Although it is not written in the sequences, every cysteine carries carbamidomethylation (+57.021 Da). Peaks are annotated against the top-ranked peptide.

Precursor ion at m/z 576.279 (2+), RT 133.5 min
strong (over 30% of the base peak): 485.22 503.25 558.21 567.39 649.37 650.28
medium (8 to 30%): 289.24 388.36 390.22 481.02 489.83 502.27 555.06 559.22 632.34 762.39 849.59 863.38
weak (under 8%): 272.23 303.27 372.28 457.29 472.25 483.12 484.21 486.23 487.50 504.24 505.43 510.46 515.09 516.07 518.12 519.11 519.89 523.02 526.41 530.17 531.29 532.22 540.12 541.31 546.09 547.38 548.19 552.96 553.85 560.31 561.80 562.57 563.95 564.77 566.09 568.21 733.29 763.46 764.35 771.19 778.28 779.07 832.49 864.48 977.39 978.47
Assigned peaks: 289.24 is y2 +NR; 388.36 is y3 +V; 502.27 is y4 +N; 649.37 is y5 +F; 762.39 is y6 +L; 849.59 is y7 +S; 978.47 is y8 +E; 489.83 is y8++; 303.27 is b2 +(ac)-ME; 390.22 is b3 +S; 503.25 is b4 +L; 764.35 is b6 +FN; 863.38 is b7 +V; 977.39 is b8 +N; 272.23 is y2-NH3; 832.49 is y7-NH3; 481.02 is y8-H2O++; 485.22 is b4-H2O; 632.34 is b5-H2O or y5-NH3; 567.39 is precursor-H2O++; 486.23 is b4-H2O isotope; 504.24 is b4 isotope; 763.46 is y6 isotope; 864.48 is b7 isotope
Top candidate: (ac)-MESLFNVNR, confident
Modified residues: acetylation on the N-terminus; Molecular formula: C49H78N14O16S; Calculated mass: 1150.5441 Da; Share of listed intensity explained: 68%; Bonds covered: 8 of 8; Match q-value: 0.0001; Order not shown by the fragments: none

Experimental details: The sample analysed here came from Magallana gigas. Experimental condition: material: gill mitochondria; extract: phosphoprotein-enriched mitochondrial proteins. Proteolysis: trypsin. Tandem mass spectra were obtained by CID. Fragment tolerance: 0.5 m/z.